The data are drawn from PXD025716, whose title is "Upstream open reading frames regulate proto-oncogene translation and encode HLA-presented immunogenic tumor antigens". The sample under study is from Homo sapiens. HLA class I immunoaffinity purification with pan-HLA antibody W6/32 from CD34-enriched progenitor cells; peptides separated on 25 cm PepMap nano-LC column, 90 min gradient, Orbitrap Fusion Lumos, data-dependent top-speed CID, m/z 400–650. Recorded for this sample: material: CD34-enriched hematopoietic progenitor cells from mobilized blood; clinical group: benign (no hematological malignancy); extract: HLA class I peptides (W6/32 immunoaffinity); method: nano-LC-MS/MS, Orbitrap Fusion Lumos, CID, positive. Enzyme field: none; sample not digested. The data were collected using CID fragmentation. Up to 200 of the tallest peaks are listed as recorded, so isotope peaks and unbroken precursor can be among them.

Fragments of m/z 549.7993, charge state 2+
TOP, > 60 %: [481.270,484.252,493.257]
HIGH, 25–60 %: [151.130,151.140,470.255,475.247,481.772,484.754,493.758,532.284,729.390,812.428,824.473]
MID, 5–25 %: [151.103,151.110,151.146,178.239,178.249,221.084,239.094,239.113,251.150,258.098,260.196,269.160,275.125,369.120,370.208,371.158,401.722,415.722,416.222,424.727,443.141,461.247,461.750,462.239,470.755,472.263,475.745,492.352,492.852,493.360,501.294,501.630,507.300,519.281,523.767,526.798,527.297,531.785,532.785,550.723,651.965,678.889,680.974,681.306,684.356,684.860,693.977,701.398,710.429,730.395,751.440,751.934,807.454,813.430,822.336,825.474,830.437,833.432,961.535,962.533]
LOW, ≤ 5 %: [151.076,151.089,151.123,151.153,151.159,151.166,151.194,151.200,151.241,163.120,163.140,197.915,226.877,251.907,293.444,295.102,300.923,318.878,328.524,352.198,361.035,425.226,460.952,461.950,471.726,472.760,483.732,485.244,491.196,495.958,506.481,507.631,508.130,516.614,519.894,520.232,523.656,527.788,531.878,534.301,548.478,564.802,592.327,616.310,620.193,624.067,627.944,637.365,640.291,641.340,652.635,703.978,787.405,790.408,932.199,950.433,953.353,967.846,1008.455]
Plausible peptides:
1) HHNRAITHL, 0.99
Intensity explained: 42%; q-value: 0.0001; From protein: Eukaryotic translation initiation factor 2-alpha kinase 1 (EIF2AK1, Q9BQI3); Species: Homo sapiens; Precursor neutral mass: 1097.584 Da; Stretches of unproven order: R4-A5
Fragment assignments: 269.160 is y2+; 370.208 is y3+; 710.429 is y6+; 824.473 is y7+; 961.535 is y8+; 481.270 is y8++; 275.125 is b2+; 616.310 is b5+; 729.390 is b6+; 830.437 is b7+; 415.722 is b7++; 484.252 is b8++; 251.150 is y2-H2O+; 352.198 is y3-H2O+; 807.454 is y7-NH3+; 472.263 is y8-H2O++; 371.158 is b3-H2O+; 812.428 is b7-H2O+; 475.247 is b8-H2O++; 701.398 is a6+; 416.222 is b7++ iso1; 472.760 is y8-H2O++ iso1; 475.745 is b8-H2O++ iso1; 481.772 is y8++ iso1; 484.754 is b8++ iso1; 730.395 is b6+ iso1; 813.430 is b7-H2O+ iso1; 825.474 is y7+ iso1; 962.533 is y8+ iso1